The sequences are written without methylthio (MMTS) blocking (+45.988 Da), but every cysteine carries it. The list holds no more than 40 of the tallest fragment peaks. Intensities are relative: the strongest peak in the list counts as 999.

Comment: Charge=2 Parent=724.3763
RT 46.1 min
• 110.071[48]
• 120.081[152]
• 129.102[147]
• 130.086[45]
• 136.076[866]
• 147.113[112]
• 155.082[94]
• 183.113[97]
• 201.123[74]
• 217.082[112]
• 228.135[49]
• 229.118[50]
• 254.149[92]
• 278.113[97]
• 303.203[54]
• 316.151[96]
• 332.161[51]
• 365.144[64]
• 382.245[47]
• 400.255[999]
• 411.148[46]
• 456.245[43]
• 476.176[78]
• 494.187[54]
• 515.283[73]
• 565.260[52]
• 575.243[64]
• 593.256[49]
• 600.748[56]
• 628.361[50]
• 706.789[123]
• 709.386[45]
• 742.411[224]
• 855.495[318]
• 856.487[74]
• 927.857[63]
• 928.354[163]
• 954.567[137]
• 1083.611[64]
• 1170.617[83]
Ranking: {"GGYSEVINLDPGVK": "99%"}
Bond coverage: 10 of 13
Protein's organism: Diaphorina citri
Measured neutral mass: 1446.738 Da
Order not shown by the fragments: G1-Y3, G12-V13
Annotated peaks: {"147.113": "y1", "303.203": "y3", "400.255": "y4", "515.283": "y5", "628.361": "y6", "742.411": "y7", "855.495": "y8", "954.567": "y9", "1083.611": "y10", "278.113": "b3", "365.144": "b4", "494.187": "b5", "593.256": "b6", "129.102": "y1-18", "130.086": "y1-17", "382.245": "y4-18", "476.176": "b5-18", "575.243": "b6-18", "565.260": "a6", "155.082": "internal PG", "201.123": "internal EV-28", "217.082": "internal SE", "228.135": "internal IN", "229.118": "internal EV", "254.149": "internal PGV", "316.151": "internal SEV", "456.245": "internal EVIN", "136.076": "imm Y"}

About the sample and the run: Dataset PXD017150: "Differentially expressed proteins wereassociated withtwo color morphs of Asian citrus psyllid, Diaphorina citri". The sample was taken from Diaphorina citri. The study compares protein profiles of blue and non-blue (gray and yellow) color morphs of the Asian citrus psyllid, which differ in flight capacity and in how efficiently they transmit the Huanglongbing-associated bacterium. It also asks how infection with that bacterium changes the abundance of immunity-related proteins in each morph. Proteolysis: trypsin. The mass spectrometer was Q Exactive.